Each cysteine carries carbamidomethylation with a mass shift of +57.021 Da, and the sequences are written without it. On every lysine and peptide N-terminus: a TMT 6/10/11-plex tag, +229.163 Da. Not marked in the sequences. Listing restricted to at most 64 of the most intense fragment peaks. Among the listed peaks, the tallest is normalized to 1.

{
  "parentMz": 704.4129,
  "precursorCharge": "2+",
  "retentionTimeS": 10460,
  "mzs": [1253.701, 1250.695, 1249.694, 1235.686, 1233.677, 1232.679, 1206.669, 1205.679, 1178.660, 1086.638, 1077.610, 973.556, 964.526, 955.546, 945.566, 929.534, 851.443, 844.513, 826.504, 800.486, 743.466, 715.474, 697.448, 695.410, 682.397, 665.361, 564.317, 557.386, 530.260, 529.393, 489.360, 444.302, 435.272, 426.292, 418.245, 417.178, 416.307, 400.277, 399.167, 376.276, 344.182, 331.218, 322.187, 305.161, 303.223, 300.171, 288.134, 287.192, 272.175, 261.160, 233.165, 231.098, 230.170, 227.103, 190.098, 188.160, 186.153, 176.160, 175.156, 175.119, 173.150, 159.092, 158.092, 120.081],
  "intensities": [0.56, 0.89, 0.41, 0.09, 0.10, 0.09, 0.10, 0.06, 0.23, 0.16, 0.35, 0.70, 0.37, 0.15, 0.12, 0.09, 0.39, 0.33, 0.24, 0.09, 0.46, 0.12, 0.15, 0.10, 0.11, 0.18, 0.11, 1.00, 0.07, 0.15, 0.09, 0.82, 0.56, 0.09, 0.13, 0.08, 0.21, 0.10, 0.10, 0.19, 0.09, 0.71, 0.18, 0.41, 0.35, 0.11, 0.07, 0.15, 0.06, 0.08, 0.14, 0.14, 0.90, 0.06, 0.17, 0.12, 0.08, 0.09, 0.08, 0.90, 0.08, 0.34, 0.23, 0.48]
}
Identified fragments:
mz,ion
120.081,Imm-F
158.092,y_1-NH3
159.092,Imm-W
175.119,y_1
230.170,tag ion
231.098,int(TE)
233.165,int(LF-CO)
261.160,int(LF)
272.175,int(LW-CO)
288.134,int(WT)
300.171,int(LW)
303.223,a_1
305.161,y_2-NH3
322.187,y_2
331.218,b_1
344.182,int(TEL)
399.167,int(WTE-H2O)
416.307,a_2
417.178,int(WTE)
418.245,y_3-NH3
426.292,b_2-H2O
435.272,y_3
444.302,b_2
529.393,a_3
530.260,int(LWTE)
557.386,b_3
564.317,y_4
665.361,y_5
695.410,prec-H2O^2
715.474,a_4
743.466,b_4
826.504,b_5-H2O
844.513,b_5
851.443,y_6
945.566,a_6
955.546,b_6-H2O
964.526,y_7
973.556,b_6
1077.610,y_8
1086.638,b_7
Likeliest peptide: TLLWTELFR
How sure: 0.99
Close rivals: none
Molecular formula: C65[13C]4H107N14[15N]O16 | Calculated monoisotopic mass: 1406.8125 Da | Mass error: -0.9 ppm | Share of listed intensity explained: 74% | Bonds covered: 8 of 8 | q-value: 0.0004 | Protein: NADH dehydrogenase [ubiquinone] iron-sulfur protein 8, mitochondrial (NDUFS8, O00217) | Protein's organism: Homo sapiens | Measured neutral mass: 1406.811 Da

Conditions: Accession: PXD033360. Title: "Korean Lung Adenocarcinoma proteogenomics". The sample was prepared from Homo sapiens. Peptides were produced with trypsin as the protease. Precursors were fragmented using HCD; instrument: Q Exactive.